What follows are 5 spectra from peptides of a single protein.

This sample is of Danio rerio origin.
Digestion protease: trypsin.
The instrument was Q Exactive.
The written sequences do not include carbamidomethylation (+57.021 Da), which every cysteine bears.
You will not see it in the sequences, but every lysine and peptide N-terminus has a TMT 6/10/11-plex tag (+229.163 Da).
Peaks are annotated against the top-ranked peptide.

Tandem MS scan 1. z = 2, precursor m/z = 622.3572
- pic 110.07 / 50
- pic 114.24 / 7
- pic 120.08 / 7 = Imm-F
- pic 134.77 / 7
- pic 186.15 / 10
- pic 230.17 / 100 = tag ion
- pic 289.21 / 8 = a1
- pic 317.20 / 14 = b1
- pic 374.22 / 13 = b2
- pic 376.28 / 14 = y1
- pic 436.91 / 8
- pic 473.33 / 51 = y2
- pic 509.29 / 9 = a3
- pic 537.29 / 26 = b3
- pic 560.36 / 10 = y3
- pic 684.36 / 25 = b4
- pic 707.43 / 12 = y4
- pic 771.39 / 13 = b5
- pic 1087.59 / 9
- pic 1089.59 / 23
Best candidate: SGYFSPK (confidence 99%)

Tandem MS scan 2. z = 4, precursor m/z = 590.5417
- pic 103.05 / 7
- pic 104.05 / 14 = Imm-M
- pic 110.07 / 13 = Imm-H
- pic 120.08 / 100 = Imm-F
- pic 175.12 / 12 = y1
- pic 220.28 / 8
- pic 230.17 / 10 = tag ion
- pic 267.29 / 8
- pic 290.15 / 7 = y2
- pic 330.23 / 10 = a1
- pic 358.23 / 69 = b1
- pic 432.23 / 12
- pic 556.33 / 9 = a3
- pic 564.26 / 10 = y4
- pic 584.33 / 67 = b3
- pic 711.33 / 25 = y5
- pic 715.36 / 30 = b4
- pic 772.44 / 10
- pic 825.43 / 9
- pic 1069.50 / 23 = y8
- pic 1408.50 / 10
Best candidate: QPEMFSDIINMLFHHDR (confidence 99%)

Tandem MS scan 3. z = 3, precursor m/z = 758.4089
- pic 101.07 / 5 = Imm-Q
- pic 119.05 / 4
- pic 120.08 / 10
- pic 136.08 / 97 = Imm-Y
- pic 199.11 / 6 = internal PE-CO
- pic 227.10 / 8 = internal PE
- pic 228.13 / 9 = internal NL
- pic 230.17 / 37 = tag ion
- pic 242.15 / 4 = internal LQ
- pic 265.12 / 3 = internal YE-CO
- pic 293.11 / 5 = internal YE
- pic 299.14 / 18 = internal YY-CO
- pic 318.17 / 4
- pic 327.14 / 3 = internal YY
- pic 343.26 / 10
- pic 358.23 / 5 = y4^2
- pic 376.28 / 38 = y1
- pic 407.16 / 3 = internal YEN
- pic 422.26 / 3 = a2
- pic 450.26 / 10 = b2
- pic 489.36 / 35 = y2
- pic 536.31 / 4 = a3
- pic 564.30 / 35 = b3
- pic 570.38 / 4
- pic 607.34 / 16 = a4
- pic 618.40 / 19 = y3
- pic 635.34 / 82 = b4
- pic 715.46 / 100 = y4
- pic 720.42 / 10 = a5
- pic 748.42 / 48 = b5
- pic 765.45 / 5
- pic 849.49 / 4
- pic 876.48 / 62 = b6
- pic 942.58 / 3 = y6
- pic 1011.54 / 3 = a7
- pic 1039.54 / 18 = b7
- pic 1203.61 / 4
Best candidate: GYNALQYYENLPELK (confidence 99%)

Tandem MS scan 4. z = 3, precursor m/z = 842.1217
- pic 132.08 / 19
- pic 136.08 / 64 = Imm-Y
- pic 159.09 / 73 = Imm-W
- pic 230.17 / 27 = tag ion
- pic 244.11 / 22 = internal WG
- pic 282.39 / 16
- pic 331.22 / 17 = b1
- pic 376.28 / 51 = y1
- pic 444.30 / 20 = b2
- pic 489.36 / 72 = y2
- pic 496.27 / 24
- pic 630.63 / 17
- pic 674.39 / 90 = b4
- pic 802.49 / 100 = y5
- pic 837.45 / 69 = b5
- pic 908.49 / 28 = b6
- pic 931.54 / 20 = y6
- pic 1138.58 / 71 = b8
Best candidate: TITEYATEIWGVEPTDLK (confidence 99%)

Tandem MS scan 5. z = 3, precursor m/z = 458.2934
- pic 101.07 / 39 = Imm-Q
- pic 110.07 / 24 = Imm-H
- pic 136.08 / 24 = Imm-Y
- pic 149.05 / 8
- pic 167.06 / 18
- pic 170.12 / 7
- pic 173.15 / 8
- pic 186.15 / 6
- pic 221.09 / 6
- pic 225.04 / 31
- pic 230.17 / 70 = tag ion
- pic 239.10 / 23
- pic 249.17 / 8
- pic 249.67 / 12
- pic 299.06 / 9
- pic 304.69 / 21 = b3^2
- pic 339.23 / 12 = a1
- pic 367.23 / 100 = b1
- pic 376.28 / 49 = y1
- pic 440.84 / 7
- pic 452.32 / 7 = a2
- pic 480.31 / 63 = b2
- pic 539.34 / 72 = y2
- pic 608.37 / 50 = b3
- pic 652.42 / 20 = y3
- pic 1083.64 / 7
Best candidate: HLQIIYK (confidence 99%)

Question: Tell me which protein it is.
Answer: Alpha-1,4 glucan phosphorylase (pygl, Q5RKM9).

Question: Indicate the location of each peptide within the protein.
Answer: HLQIIYK (399-405), GYNALQYYENLPELK (838-852), SGYFSPK (860-866), QPEMFSDIINMLFHHDR (867-883), TITEYATEIWGVEPTDLK (929-946).

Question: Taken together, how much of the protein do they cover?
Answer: 64 of its 967 residues (7%).